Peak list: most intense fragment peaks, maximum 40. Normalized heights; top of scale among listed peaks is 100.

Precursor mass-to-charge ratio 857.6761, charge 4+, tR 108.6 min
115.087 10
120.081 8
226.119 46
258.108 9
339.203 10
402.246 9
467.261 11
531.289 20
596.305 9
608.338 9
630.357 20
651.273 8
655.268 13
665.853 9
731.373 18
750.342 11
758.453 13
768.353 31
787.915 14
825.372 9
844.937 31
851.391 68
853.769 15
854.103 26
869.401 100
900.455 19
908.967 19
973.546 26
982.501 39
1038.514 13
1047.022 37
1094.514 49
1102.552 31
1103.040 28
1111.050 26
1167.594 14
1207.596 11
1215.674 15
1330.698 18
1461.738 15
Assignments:
mz,ion
120.081,imm. F
226.119,int. PQ
258.108,int. QE
339.203,int. PQI
402.246,y3
467.261,int. PQIQ
531.289,y4
596.305,int. PQIQE
608.338,y10++
630.357,y5
655.268,b6
665.853,y11++
731.373,y12++
750.342,b7-H2O
758.453,y6
768.353,b7
787.915,y13++
844.937,y14++
851.391,b8-H2O
853.769,y21+++
854.103,y21+++ isotope
869.401,b8
900.455,y15-NH3++
908.967,y15++
973.546,y8
982.501,y16++
1038.514,y17-NH3++
1047.022,y17++
1094.514,b10
1111.050,y18++
1167.594,y19++
1207.596,b11
1215.674,y10
1330.698,y11
1461.738,y12
Assignment: TVSHDDLTPQIQEFQNLMDLESQKVENIR, firm, 99%
Mods: none
Calculated monoisotopic mass: 3426.6725 Da
Share of listed intensity explained: 90%
Backbone bonds with an ion: 18 of 28
From protein: Shugoshin (SGO1, Q08490)
Position in protein: 16-44
Protein's organism: Saccharomyces cerevisiae
Precursor neutral mass: 3426.675 Da
Stretches of unproven order: T1-D6, P9-Q10, L20-E21, S22-Q23, N27-R29

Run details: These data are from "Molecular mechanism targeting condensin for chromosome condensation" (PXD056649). Sample organism: Saccharomyces cerevisiae. Enzymatic digestion was performed using trypsin. For these measurements the instrument was Orbitrap Fusion Lumos.